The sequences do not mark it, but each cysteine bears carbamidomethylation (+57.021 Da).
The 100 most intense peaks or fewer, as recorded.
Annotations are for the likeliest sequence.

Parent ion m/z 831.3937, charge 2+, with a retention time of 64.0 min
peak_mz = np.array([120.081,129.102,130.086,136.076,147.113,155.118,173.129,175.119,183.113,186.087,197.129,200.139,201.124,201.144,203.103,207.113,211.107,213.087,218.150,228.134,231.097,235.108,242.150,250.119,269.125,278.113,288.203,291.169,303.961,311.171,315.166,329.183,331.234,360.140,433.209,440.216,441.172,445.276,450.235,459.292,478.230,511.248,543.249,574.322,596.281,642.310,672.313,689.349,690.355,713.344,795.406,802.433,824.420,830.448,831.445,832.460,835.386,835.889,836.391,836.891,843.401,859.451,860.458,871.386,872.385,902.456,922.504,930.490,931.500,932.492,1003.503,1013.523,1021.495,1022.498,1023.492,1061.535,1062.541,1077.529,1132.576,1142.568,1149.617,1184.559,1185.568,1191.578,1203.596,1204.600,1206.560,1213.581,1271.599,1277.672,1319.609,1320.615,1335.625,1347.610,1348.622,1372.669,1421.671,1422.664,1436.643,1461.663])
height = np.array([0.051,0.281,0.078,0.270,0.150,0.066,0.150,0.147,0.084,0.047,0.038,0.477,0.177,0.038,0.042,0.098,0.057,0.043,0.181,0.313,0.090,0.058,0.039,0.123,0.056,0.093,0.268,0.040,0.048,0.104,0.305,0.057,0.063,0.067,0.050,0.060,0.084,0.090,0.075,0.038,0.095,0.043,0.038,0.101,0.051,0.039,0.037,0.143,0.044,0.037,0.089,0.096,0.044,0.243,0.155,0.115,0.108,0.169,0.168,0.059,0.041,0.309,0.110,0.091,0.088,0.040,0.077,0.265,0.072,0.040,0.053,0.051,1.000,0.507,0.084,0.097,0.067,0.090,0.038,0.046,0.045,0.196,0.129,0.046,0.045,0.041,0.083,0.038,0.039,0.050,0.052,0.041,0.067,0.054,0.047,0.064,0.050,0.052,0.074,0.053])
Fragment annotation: 120.081 is immonium F; 136.076 is immonium Y; 173.129 is a2; 175.119 is y1; 183.113 is b2-H2O; 201.124 is b2; 288.203 is y2; 315.166 is b3; 450.235 is a4; 478.230 is b4; 511.248 is y9(2+); 795.406 is y7; 1021.495 is y9; 1022.498 is y9 M+1; 1184.559 is y10; 1185.568 is y10 M+1; 1347.610 is y11; 1348.622 is y11 M+1; 1461.663 is y12
Possible identities:
#1 SINYYPESASFDLR, probability 99%
Modified residues: none | Calculated mass: 1660.7733 Da | Precursor error: -0.3 ppm | Explained intensity: 34% | Backbone bonds with an ion: 7 of 13 | Protein: Protein ATP1B4 (Atp1b4, Q99ME6) | Location: 280-293 | Observed mass: 1660.773 Da | Order taken from the database: S1-I2, P6-E7, S8-D12

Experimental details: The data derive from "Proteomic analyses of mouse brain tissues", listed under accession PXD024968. The sample derives from Mus musculus. Digestion protease: trypsin. Fragmentation was carried out by HCD, with Q Exactive HF as the instrument.